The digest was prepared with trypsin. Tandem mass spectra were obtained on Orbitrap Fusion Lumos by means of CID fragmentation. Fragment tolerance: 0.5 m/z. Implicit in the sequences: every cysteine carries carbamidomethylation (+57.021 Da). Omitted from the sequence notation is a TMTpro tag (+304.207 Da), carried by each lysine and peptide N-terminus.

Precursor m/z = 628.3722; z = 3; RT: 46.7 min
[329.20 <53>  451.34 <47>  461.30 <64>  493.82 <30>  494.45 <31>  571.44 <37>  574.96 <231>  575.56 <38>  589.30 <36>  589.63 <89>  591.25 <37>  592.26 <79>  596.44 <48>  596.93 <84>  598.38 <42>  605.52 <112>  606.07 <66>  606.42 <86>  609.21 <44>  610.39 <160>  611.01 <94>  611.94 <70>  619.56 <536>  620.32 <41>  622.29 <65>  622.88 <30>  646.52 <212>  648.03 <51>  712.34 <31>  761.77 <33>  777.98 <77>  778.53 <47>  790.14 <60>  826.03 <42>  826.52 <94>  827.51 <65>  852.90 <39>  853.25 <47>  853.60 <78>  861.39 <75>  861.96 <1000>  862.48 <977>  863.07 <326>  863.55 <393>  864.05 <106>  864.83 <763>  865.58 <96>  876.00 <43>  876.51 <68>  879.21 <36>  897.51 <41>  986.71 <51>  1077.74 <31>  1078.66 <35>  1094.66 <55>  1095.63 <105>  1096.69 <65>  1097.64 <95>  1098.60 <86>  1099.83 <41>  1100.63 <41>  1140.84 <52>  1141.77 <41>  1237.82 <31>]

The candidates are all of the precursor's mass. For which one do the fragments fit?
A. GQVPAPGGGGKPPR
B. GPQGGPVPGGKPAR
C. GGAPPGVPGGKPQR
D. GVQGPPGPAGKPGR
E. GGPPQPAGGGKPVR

D - GVQGPPGPAGKPGR. Per candidate, the matched b and y ions number 3 for A, 6 for B, 2 for C, 15 for D and 2 for E.

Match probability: 99%
Assignments: {"y3": 329.20, "b2": 461.30, "y7^2": 493.82, "b3": 589.30, "y10^2": 619.56, "b4": 646.52, "y11^2": 648.03, "b11^2": 777.98, "b12^2": 826.52, "b7": 897.51, "y7": 986.71, "y9": 1140.84, "y9 13C": 1141.77, "y10": 1237.82}